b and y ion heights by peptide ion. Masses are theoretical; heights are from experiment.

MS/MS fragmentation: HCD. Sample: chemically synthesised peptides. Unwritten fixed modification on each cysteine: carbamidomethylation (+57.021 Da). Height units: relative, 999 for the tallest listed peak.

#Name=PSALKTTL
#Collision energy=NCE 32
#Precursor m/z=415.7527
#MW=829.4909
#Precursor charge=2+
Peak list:
(185.09,999) [b2] (462.29,929) [y4] (733.45,859) [y7] (256.13,789) [b3] (575.38,739) [y5] (233.15,490) [y2] (369.21,430) [b4] (646.41,400) [y6] (132.10,320) [y1] (497.31,310) [b5]
(350.21,150) [b7^2] (299.68,110) [b6^2] (598.36,90) [b6] (334.20,80) [y3]

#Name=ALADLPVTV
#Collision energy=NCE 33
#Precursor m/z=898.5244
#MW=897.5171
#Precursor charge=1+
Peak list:
(371.19,999) [b4] (415.26,989) [y4] (219.13,549) [y2] (185.13,470) [b2] (484.28,160) [b5] (256.17,140) [b3] (528.34,80) [y5] (581.33,70) [b6] (318.20,60) [y3] (680.40,20) [b7]

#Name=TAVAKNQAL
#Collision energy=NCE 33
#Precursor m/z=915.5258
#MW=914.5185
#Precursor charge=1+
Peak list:
(272.16,999) [b3] (585.34,879) [b6] (343.20,719) [b4] (573.34,719) [y5] (713.39,569) [b7] (784.43,450) [b8] (644.37,440) [y6] (173.09,410) [b2] (471.29,230) [b5] (743.44,210) [y7]
(445.24,90) [y4]

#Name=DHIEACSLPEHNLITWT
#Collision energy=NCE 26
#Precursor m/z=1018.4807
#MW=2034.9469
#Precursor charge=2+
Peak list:
(758.85,999) [b13^2] (815.39,906) [b14^2] (865.91,793) [b15^2] (253.09,556) [b2] (702.30,402) [b12^2] (366.18,391) [b3] (958.95,381) [b16^2] (926.40,350) [b8] (1110.56,340) [y9] (495.22,258) [b4]
(566.26,227) [b5] (407.19,165) [y3] (306.14,134) [y2] (726.29,134) [b6] (813.32,93) [b7] (884.46,62) [y7] (645.28,51) [b11^2] (1310.67,51) [y11] (520.28,41) [y4] (1152.50,41) [b10]
(1223.64,41) [y10] (1289.56,31) [b11] (1470.70,31) [y12] (1023.46,21) [b9] (1403.60,21) [b12] (1541.74,21) [y13]